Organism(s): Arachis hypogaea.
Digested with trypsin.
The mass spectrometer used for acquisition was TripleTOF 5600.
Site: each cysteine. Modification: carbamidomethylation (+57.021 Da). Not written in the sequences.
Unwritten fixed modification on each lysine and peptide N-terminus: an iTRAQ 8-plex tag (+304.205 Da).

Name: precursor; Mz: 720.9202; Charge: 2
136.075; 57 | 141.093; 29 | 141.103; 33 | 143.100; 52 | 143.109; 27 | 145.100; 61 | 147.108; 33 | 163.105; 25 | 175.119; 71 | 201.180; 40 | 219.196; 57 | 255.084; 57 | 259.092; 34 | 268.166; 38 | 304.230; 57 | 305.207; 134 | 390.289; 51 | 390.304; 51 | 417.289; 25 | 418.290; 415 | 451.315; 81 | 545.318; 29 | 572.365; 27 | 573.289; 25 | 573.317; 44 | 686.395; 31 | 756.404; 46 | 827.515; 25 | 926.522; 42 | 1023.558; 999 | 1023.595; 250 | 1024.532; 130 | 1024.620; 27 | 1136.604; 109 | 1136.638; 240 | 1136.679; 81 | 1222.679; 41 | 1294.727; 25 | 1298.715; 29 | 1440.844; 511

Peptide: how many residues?
A total of 10 residues.

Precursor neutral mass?
First m/z − 1.00728, then × 2: 1439.826 Da.

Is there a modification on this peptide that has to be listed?
No reportable modification.

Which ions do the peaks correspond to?
y1 +R (175.119), y6 (756.404), y8 +GI (926.522), y9 +P (1023.558), b1 +L (418.290), b3 +PG (572.365), b6 +IAA (827.515), a1 (390.304), parent (1440.844), internal PGI (268.166), Imm-Y (136.075)

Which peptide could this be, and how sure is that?
LPGIAAYIYR
Confidence: confident, 99%
Not ruled out: none

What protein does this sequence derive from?
Citrate synthase (Ahy_B08g090967, A0A444Y174), residues 216 to 225; the same sequence is also encoded elsewhere (other genes: 1).

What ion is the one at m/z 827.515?
The signal at m/z 827.515 corresponds to b6, namely the first 6 residues (LPGIAA), charge 1+.